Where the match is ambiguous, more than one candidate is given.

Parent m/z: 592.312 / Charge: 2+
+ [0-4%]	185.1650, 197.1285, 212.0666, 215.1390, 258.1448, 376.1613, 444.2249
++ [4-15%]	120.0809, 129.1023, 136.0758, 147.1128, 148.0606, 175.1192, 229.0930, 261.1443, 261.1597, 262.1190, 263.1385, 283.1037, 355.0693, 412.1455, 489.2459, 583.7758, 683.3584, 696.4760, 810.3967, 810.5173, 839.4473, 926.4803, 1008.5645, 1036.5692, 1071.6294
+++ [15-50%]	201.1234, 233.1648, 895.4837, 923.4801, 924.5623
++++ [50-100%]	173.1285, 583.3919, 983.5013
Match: not identified
Observed mass: 1182.609 Da

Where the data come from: Experimental condition: organism: human gut microbiota; material: fecal microbes (stool). Enzymatic digestion was performed using trypsin. Which instrument and fragmentation? Orbitrap Fusion and HCD.